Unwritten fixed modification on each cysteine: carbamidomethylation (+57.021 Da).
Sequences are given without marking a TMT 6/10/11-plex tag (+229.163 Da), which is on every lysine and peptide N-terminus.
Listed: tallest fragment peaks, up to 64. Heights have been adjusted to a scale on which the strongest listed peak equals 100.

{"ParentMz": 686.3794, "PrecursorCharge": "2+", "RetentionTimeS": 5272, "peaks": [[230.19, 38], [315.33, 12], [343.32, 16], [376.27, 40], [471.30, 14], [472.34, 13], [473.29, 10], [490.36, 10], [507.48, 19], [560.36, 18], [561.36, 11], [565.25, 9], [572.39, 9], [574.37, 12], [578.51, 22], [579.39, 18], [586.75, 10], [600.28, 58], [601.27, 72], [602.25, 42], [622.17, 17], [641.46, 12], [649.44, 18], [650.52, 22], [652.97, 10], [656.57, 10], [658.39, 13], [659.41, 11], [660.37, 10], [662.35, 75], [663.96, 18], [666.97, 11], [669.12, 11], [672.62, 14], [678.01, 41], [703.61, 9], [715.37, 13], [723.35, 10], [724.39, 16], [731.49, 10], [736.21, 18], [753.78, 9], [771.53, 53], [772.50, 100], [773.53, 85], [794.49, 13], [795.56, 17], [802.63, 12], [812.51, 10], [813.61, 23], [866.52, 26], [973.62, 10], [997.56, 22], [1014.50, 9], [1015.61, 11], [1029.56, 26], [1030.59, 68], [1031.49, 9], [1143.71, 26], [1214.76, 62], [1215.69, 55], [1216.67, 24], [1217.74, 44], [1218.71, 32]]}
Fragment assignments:
- 376.27: y1 +K
- 507.48: y2 +M
- 578.51: y3 +A
- 649.44: y4 +A
- 812.51: y5 +Y
- 1029.56: y7 +GC
- 343.32: b1 +I
- 560.36: b3 +GC
- 723.35: b4 +Y
- 794.49: b5 +A
- 490.36: y2-NH3
- 795.56: y5-NH3
- 315.33: a1
Likeliest peptide: IGCYAAMK
ID confidence: fairly confident, 90%
Other contenders: none in contention
Mods: only the fixed ones; Formula: C55[13C]8H104N12[15N]2O15S2; Calculated monoisotopic mass: 1370.7456 Da; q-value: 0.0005

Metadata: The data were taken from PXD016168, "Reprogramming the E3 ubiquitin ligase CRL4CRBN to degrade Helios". Species sampled: Homo sapiens. Experimental condition: run type: fraction series; strain: Jurkat; material: cells; health: T-cell acute lymphoblastic leukemia cell line; time: 4 hours; tmt channels: vehicle (DMSO) x3, ALV1 1 µM, ALV2 1 µM; fraction: 13. The peptides come from proteins digested with trypsin. Acquisition: CID on Orbitrap Fusion Lumos. Fragment masses are of low resolution, good to about 0.5 m/z.